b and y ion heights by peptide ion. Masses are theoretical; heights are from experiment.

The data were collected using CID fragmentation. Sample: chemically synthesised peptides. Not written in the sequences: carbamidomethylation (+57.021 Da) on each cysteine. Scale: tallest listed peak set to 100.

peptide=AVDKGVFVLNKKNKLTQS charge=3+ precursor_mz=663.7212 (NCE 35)
	x: 234.108, int: 3, annotation: y2
	x: 286.140, int: 2, annotation: b3
	x: 335.156, int: 4, annotation: y3
	x: 345.693, int: 2, annotation: y6^2
	x: 409.740, int: 4, annotation: y7^2
	x: 414.235, int: 3, annotation: b4
	x: 448.240, int: 2, annotation: y4
	x: 465.276, int: 2, annotation: b9^2
	x: 471.256, int: 5, annotation: b5
	x: 473.788, int: 5, annotation: y8^2
	x: 522.298, int: 2, annotation: b10^2
	x: 530.809, int: 7, annotation: y9^2
	x: 570.325, int: 8, annotation: b6
	x: 576.335, int: 7, annotation: y5
	x: 586.345, int: 7, annotation: b11^2
	x: 587.351, int: 10, annotation: y10^2
	x: 636.885, int: 8, annotation: y11^2
	x: 650.393, int: 9, annotation: b12^2
	x: 690.378, int: 16, annotation: y6
	x: 707.414, int: 3, annotation: b13^2
	x: 710.420, int: 14, annotation: y12^2
	x: 717.393, int: 9, annotation: b7
	x: 759.954, int: 12, annotation: y13^2
	x: 771.462, int: 17, annotation: b14^2
	x: 788.464, int: 100, annotation: y14^2
	x: 816.461, int: 15, annotation: b8
	x: 818.473, int: 29, annotation: y7
	x: 828.004, int: 15, annotation: b15^2
	x: 852.512, int: 27, annotation: y15^2
	x: 878.528, int: 14, annotation: b16^2
	x: 910.025, int: 81, annotation: y16^2
	x: 929.545, int: 9, annotation: b9
	x: 942.557, int: 2, annotation: b17^2
	x: 946.568, int: 4, annotation: y8
	x: 959.560, int: 1, annotation: y17^2
	x: 1043.588, int: 6, annotation: b10
	x: 1060.611, int: 6, annotation: y9
	x: 1171.683, int: 2, annotation: b11
	x: 1173.695, int: 2, annotation: y10

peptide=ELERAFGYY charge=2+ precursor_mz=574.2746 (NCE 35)
	x: 182.081, int: 76, annotation: y1
	x: 243.134, int: 5, annotation: b2
	x: 345.145, int: 44, annotation: y2
	x: 372.177, int: 2, annotation: b3
	x: 388.690, int: 2, annotation: y6^2
	x: 402.166, int: 52, annotation: y3
	x: 483.738, int: 65, annotation: b8^2
	x: 528.278, int: 8, annotation: b4
	x: 549.234, int: 38, annotation: y4
	x: 599.315, int: 23, annotation: b5
	x: 620.271, int: 6, annotation: y5
	x: 746.383, int: 52, annotation: b6
	x: 776.373, int: 12, annotation: y6
	x: 803.405, int: 30, annotation: b7
	x: 905.415, int: 18, annotation: y7
	x: 966.468, int: 100, annotation: b8

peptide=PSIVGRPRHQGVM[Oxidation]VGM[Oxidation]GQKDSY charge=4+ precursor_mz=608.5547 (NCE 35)
	x: 182.081, int: 4, annotation: y1
	x: 269.113, int: 4, annotation: y2
	x: 349.161, int: 3, annotation: y6^2
	x: 397.245, int: 1, annotation: b4
	x: 422.679, int: 6, annotation: y7^2
	x: 428.914, int: 6, annotation: b12^3
	x: 451.190, int: 4, annotation: y8^2
	x: 500.794, int: 7, annotation: b9^2
	x: 510.949, int: 23, annotation: b14^3
	x: 512.235, int: 9, annotation: y4
	x: 523.566, int: 2, annotation: y14^3
	x: 529.956, int: 92, annotation: b15^3
	x: 564.823, int: 4, annotation: b10^2
	x: 574.242, int: 3, annotation: y10^2
	x: 575.600, int: 3, annotation: y15^3
	x: 578.968, int: 66, annotation: b16^3
	x: 593.334, int: 65, annotation: b11^2
	x: 597.975, int: 6, annotation: b17^3
	x: 640.294, int: 13, annotation: y5
	x: 642.868, int: 13, annotation: b12^2
	x: 659.984, int: 2, annotation: y17^3
	x: 678.991, int: 9, annotation: y18^3
	x: 683.360, int: 8, annotation: b19^3
	x: 697.315, int: 29, annotation: y6
	x: 707.420, int: 2, annotation: b7
	x: 712.014, int: 7, annotation: y19^3
	x: 716.316, int: 22, annotation: y13^2
	x: 721.702, int: 45, annotation: b20^3
	x: 749.709, int: 41, annotation: y20^3
	x: 750.713, int: 100, annotation: b21^3
	x: 765.920, int: 21, annotation: b14^2
	x: 778.720, int: 10, annotation: y21^3
	x: 784.845, int: 1, annotation: y14^2
	x: 794.430, int: 29, annotation: b15^2
	x: 844.351, int: 17, annotation: y7
	x: 863.521, int: 14, annotation: b8
	x: 867.948, int: 8, annotation: b16^2
	x: 896.459, int: 2, annotation: b17^2
	x: 901.372, int: 10, annotation: y8
	x: 960.488, int: 3, annotation: b18^2
	x: 1000.580, int: 4, annotation: b9

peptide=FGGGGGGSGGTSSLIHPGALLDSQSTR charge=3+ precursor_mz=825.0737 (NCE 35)
	x: 319.140, int: 2, annotation: b4
	x: 363.199, int: 1, annotation: y3
	x: 376.162, int: 3, annotation: b5
	x: 433.183, int: 3, annotation: b6
	x: 490.204, int: 2, annotation: b7
	x: 491.257, int: 2, annotation: y4
	x: 524.275, int: 1, annotation: y10^2
	x: 572.801, int: 16, annotation: y11^2
	x: 577.237, int: 4, annotation: b8
	x: 578.289, int: 26, annotation: y5
	x: 634.258, int: 2, annotation: b9
	x: 641.331, int: 17, annotation: y12^2
	x: 665.313, int: 10, annotation: b16^2
	x: 691.279, int: 2, annotation: b10
	x: 693.316, int: 9, annotation: y6
	x: 697.873, int: 6, annotation: y13^2
	x: 713.839, int: 5, annotation: b17^2
	x: 742.350, int: 3, annotation: b18^2
	x: 754.415, int: 12, annotation: y14^2
	x: 777.868, int: 4, annotation: b19^2
	x: 792.327, int: 3, annotation: b11
	x: 797.931, int: 11, annotation: y15^2
	x: 806.400, int: 12, annotation: y7
	x: 834.410, int: 2, annotation: b20^2
	x: 841.447, int: 21, annotation: y16^2
	x: 879.359, int: 1, annotation: b12
	x: 890.952, int: 3, annotation: b21^2
	x: 891.971, int: 18, annotation: y17^2
	x: 919.484, int: 7, annotation: y8
	x: 920.482, int: 34, annotation: y18^2
	x: 948.992, int: 100, annotation: y19^2
	x: 966.391, int: 2, annotation: b13
	x: 990.521, int: 5, annotation: y9
	x: 991.982, int: 3, annotation: b23^2
	x: 992.508, int: 42, annotation: y20^2
	x: 1021.019, int: 49, annotation: y21^2
	x: 1047.543, int: 7, annotation: y10
	x: 1049.530, int: 41, annotation: y22^2
	x: 1078.041, int: 35, annotation: y23^2
	x: 1079.475, int: 14, annotation: b14
	x: 1106.551, int: 13, annotation: y24^2
	x: 1135.062, int: 13, annotation: y25^2
	x: 1144.596, int: 55, annotation: y11
	x: 1163.573, int: 8, annotation: y26^2
	x: 1192.559, int: 5, annotation: b15
	x: 1281.655, int: 8, annotation: y12
	x: 1329.618, int: 9, annotation: b16